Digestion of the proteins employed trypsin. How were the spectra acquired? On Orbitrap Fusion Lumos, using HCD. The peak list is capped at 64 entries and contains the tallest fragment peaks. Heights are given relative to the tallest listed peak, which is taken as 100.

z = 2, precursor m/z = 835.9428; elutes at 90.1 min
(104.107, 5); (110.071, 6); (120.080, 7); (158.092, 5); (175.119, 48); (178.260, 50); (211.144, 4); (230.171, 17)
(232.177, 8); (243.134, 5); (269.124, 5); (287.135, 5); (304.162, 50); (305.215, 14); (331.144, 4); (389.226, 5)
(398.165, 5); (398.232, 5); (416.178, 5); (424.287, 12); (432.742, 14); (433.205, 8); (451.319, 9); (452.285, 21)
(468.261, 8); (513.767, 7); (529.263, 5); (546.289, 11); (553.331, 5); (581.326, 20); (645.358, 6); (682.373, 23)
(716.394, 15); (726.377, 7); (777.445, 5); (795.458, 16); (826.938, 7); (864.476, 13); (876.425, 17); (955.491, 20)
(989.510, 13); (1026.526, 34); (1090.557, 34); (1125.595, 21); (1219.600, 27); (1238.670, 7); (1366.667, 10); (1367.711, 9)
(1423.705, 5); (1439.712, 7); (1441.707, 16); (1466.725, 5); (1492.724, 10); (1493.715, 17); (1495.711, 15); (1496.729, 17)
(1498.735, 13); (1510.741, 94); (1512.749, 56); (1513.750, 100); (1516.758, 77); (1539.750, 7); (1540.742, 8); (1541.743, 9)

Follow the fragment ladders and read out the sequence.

The neutral mass of the precursor (m/z 835.9428, 2+) is 1669.871 Da.

The y-ion series, read from the C-terminus, with a start of 19.018 (water plus a proton):
y1 175.119: +156.101 = R
y2 304.162: +129.043 = E
y3 433.205: +129.043 = E
y4 546.289: +113.084 = L/I
y5 645.358: +99.069 = V
y6 716.394: +71.036 = A
y7 876.425: +160.031 = C(+57.02)
y8 989.510: +113.085 = L/I
y9 1090.557: +101.047 = T
y10 1219.600: +129.043 = E
From the end of the y ladder to the whole peptide (MH+): 451.28 = F with the terminal +304.21

b ladder, starting at 1.007 for a proton, read from the N-terminus:
b1 452.285: +451.278 = F with the terminal +304.21
b2 581.326: +129.041 = E
b3 682.373: +101.047 = T
b4 795.458: +113.085 = L/I
b5 955.491: +160.033 = C(+57.02)
b6 1026.526: +71.035 = A
b7 1125.595: +99.069 = V
b8 1238.670: +113.075 = L/I
b9 1367.711: +129.041 = E
The gap from the last b ion to the whole peptide (MH+, less water) is 285.16, which corresponds to a gap (could be E + R, or V + W, in either order)

This spectrum was matched to [TMTpro]-FETLC[Carbamidomethyl]AVLEER, which has a computed mass of 1669.867 Da. These steps cannot tell L from I.

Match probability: 0.99
Ions assigned:
120.08: imm(F)
158.09: y1-NH3
175.12: y1
243.13: internal-LE
287.14: y2-NH3
304.16: y2
305.22: cleaved tag
331.14: internal-C[Carbamidomethyl]AV
416.18: y3-NH3
424.29: a1
433.21: y3
452.29: b1
529.26: y4-NH3
546.29: y4
553.33: a2
581.33: b2
645.36: y5
682.37: b3
716.39: y6
777.45: b4-H2O
795.46: b4
826.94: p-H2O++
876.43: y7
955.49: b5
989.51: y8
1026.53: b6
1090.56: y9
1125.60: b7
1219.60: y10
1238.67: b8
1367.71: b9